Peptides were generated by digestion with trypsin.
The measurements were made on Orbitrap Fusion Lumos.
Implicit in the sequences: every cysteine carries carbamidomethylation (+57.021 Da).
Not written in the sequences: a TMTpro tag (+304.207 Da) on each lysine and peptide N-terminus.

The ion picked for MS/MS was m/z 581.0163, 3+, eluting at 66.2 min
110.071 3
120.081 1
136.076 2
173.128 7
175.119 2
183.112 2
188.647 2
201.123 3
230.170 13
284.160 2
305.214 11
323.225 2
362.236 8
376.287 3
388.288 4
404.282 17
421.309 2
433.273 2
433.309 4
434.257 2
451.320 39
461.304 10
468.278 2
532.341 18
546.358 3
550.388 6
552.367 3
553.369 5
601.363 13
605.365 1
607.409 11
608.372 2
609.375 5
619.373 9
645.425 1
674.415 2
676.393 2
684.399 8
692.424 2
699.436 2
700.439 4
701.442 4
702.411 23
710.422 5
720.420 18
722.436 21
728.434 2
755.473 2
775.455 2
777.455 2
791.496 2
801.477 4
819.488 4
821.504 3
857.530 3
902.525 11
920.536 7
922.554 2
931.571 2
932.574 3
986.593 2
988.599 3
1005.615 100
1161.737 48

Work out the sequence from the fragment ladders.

The precursor m/z of 581.0163 at charge 3+ translates to a neutral mass of 1740.027 Da.

Starting from water plus a proton (19.018), the y series reads from the C-terminus:
y1 451.320: +432.302 = K(+304.21)
y2 550.388: +99.068 = V
y3 607.409: +57.021 = G
y4 722.436: +115.027 = a gap consistent with D
y5 821.504: +99.068 = V
y6 922.554: +101.050 = T
The whole peptide (MH+) lies 818.48 above the last y ion, matching a gap that this step does not resolve

b series, read from the N-terminus, starting from a proton (1.007):
b1 404.282: +403.275 = V with the terminal +304.21
b2 532.341: +128.059 = Q
b3 619.373: +87.032 = S
b4 720.420: +101.047 = T
b5 819.488: +99.068 = V
b6 920.536: +101.048 = T

Sequence with mass gaps: VQSTVTV[115.027 Da]GVK.

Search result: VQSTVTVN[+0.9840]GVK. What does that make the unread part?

N[+0.9840] weighs 115.027, for the gap of 115.027.
The peptide's calculated mass is 1740.028 Da.

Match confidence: 0.99
Assigned peaks: 451.320 [y1], 550.388 [y2], 607.409 [y3], 722.436 [y4], 821.504 [y5], 922.554 [y6], 404.282 [b1], 532.341 [b2], 619.373 [b3], 720.420 [b4], 819.488 [b5], 920.536 [b6], 433.309 [y1-H2O], 601.363 [b3-H2O], 702.411 [b4-H2O], 801.477 [b5-H2O], 902.525 [b6-H2O], 376.287 [a1], 692.424 [a4], 791.496 [a5], 173.128 [int(TV-CO)], 183.112 [int(TV-H2O)], 201.123 [int(TV)], 305.214 [whole tag]